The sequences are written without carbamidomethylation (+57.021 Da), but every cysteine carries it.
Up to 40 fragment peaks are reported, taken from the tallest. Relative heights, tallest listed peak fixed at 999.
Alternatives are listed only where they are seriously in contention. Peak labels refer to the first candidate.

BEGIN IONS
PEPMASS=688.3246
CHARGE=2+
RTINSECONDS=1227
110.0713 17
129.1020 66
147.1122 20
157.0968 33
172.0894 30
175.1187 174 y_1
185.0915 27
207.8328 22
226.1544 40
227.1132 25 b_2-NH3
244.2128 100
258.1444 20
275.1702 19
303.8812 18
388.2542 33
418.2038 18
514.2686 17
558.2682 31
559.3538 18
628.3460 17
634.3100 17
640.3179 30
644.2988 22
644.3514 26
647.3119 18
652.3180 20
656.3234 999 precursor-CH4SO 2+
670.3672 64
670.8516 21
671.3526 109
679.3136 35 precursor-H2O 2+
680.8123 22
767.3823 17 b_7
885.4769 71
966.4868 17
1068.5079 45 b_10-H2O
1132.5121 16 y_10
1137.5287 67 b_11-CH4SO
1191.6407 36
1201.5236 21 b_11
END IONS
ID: SRGYGFVTM[Oxidation]ADR
Assignment confidence: 0.90
Modifications: oxidation on M9; Formula: C58H90N18O19S; Calculated monoisotopic mass: 1374.6350 Da; Mass error: -0.3 ppm; Matched intensity: 58%; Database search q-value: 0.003; Residues the ladder does not order: S1-R2, G3-V7, T8-D11

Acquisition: Sample species: Homo sapiens. Cleaved with trypsin. Fragmentation: HCD; instrument: Q Exactive.